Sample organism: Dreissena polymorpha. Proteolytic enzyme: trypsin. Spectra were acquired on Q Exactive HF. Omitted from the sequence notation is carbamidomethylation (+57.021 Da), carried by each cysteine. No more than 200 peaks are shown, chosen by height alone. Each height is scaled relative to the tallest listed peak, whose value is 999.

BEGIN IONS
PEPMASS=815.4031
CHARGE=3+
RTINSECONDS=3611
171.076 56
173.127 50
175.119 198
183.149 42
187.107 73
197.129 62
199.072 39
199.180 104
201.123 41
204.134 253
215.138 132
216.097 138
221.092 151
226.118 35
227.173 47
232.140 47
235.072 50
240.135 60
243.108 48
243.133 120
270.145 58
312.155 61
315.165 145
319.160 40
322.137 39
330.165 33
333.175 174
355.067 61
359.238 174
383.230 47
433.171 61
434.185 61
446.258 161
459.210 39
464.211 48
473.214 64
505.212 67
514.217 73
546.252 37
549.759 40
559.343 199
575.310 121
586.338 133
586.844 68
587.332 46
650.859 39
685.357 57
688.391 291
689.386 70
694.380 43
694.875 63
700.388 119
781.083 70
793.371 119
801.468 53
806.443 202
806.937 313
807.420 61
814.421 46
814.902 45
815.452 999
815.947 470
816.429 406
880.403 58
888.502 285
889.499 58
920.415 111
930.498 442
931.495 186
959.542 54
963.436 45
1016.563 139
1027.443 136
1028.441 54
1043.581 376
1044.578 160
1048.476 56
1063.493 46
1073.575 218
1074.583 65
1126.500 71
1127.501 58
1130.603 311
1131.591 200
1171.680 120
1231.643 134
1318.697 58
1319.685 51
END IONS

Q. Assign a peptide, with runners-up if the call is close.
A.
  YGTEDKVSM(+15.99)VSTGGGASLELLEGK [almost certain]

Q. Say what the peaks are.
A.
204.134,y(2)
333.175,y(3)
446.258,y(4)
559.343,y(5)
688.391,y(6)
801.468,y(7)
888.502,y(8)
959.542,y(9)
1016.563,y(10)
1073.575,y(11)
1130.603,y(12)
1231.643,y(13)
1318.697,y(14)
221.092,b(2)
322.137,b(3)
793.371,b(7)
880.403,b(8)
1027.443,b(9)
514.217,b(9)^2+
1126.500,b(10)
187.107,y(2)-NH3
315.165,y(3)-H2O
700.388,y(15)-H2O^2+
433.171,b(4)-H2O
963.436,b(9)-CH4SO
505.212,b(9)-H2O^2+
173.127,internal SL-CO
199.180,internal LL-CO
201.123,internal SL
216.097,internal TGG
227.173,internal LL
235.072,internal SM(+15.99)
243.108,internal GGGA
889.499,y(8) isotope
1028.441,b(9) isotope
1074.583,y(11) isotope
1127.501,b(10) isotope
Further peaks fit a co-eluting peptide: ELSEKLNQLTDAIR (2+), giving y(1) 175.119, b(2) 243.133, b(3) 330.165, y(3) 359.238, b(4) 459.210, y(5) 575.310, y(8) 930.498, y(9) 1043.581, y(10) 1171.680